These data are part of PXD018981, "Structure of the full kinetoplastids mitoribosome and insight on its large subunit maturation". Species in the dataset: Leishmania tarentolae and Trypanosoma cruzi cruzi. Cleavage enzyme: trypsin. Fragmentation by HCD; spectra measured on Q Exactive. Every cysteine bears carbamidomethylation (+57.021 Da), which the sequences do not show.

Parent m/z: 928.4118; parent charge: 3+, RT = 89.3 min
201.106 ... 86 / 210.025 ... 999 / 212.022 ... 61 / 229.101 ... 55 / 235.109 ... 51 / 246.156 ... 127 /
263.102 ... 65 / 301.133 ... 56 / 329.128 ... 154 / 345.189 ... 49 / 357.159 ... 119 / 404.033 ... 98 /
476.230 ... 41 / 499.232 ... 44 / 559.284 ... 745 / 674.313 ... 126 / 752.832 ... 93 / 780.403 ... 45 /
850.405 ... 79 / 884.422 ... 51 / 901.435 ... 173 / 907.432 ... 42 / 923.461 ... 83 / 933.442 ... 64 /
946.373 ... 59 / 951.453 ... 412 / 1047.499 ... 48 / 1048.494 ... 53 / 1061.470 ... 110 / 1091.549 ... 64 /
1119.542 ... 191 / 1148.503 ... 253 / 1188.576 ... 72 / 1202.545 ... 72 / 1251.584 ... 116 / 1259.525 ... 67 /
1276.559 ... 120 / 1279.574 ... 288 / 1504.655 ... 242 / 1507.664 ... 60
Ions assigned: 201.106 (internal-PM-CO), 229.101 (internal-PM), 235.109 (internal-SF), 246.156 (y2), 329.128 (internal-PAC), 345.189 (b3), 357.159 (internal-PMQ), 476.230 (b9 2+), 559.284 (y5), 674.313 (y6), 752.832 (y14 2+), 850.405 (b8), 901.435 (y9), 923.461 (a9), 933.442 (b9-H2O), 951.453 (b9), 1061.470 (y10), 1091.549 (a11), 1119.542 (b11), 1148.503 (y11), 1251.584 (a12), 1259.525 (y12-NH3), 1276.559 (y12), 1279.574 (b12), 1504.655 (y14), 1507.664 (b14)
Matches:
* STRPSSSFTPACPMQSCGGLDPSEAR 99%
PTMs: only the fixed ones; Theoretical neutral mass: 2782.2109 Da; Precursor error: +1.0 ppm; Bond coverage: 12 of 25; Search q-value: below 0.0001; Species: Leishmania tarentolae; Measured neutral mass: 2782.214 Da; Order taken from the database: S1-R3, P4-F8, P10-A11, P13-M14, G18-L20, P22-E24, A25-R26